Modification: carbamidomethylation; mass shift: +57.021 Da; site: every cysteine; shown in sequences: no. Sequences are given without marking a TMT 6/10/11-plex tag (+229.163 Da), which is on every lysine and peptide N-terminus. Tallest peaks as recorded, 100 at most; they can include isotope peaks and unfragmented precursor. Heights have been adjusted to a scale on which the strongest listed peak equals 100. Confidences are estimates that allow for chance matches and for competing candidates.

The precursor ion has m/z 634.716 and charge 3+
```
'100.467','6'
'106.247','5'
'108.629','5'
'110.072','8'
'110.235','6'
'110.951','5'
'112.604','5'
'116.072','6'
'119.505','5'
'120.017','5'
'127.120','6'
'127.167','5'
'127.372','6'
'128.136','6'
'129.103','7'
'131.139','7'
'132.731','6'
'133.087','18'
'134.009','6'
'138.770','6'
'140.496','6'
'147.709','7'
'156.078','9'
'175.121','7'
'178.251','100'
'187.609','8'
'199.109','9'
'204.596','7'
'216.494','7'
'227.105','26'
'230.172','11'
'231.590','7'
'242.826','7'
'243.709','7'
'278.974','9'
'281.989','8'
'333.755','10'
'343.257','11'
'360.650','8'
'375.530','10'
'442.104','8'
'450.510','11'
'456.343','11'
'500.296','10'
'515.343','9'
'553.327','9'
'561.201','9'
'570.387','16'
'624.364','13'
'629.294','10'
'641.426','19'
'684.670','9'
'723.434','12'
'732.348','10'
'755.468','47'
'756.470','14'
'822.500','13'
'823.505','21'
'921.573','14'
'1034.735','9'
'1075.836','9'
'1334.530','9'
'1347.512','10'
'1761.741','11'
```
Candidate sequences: {"ILNANPEVVVALQHR": 0.99}
Mods: only the fixed ones | Elemental formula: C82[13C]4H145N24[15N]O23 | Explained intensity: 31% | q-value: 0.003 | Source protein: DUF3893 domain-containing protein (Dhaf_0647, B8FVS6) | Organism: Desulfitobacterium hafniense | Observed mass: 1901.126 Da | Cleavage: one end was not made by the enzyme | Residues the ladder does not order: P6-E7, L12-H14
Peak annotations:
755.468: b5
641.426: b4
570.387: b3
756.470: b5 isotope
921.573: y8
822.500: y7
624.364: y5
723.434: y6
343.257: b1
230.172: intact tag
456.343: b2
553.327: y4
110.072: Imm-H
175.121: y1
131.139: reporter
128.136: reporter
127.120: reporter

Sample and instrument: The analysed material came from Desulfitobacterium hafniense DCB-2. Sample details: strain: DCB-2; material: cells; extract: OFF-Gel peptide fraction; fraction: 10. The protease here was trypsin. Acquired on Orbitrap Fusion Lumos with HCD.